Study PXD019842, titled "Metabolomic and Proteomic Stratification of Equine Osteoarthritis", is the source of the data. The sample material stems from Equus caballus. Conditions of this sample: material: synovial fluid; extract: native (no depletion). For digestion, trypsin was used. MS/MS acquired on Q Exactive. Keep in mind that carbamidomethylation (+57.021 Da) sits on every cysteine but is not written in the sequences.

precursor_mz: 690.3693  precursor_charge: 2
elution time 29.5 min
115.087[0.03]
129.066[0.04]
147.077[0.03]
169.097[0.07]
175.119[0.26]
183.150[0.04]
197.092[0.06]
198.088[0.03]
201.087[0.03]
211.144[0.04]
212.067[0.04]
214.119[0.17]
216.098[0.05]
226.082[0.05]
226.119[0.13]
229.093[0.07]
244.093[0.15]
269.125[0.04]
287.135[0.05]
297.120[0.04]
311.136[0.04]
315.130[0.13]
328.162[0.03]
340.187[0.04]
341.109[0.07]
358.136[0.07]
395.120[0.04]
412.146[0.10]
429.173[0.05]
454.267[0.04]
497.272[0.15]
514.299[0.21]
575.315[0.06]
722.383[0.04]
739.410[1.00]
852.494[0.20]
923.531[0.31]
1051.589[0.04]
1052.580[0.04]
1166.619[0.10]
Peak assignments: 175.119 y1 +R; 514.299 y4 +PIE; 739.410 y6 +PQ; 852.494 y7 +L; 923.531 y8 +A; 1052.580 y9 +Q[+0.9840]; 1166.619 y10 +N; 214.119 b2 +VN; 328.162 b3 +N; 287.135 y2-NH3; 497.272 y4-NH3; 722.383 y6-NH3; 197.092 b2-NH3; 311.136 b3-NH3; 183.150 internal LP-CO; 201.087 internal Q[+0.9840]A; 211.144 internal LP; 216.098 internal NQ[+0.9840]-CO; 226.119 internal PQ; 229.093 internal NN; 244.093 internal NQ[+0.9840]; 315.130 internal NQ[+0.9840]A; 340.187 internal PIE; 358.136 internal NNQ[+0.9840]; 429.173 internal NNQ[+0.9840]A
Hits:
* VNNQ[+0.9840]ALPQPIER, probability 90%
* VNN[+0.9840]QALPQPIER, probability 5%
The doubt is over which residue is modified.
PTMs: deamidation on Q4 | Elemental formula: C59H98N18O20 | Theoretical neutral mass: 1378.7205 Da | Precursor error: +2.6 ppm | Matched intensity: 83% | Backbone bonds with an ion: 7 of 11 | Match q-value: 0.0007 | Precursor neutral mass: 1378.724 Da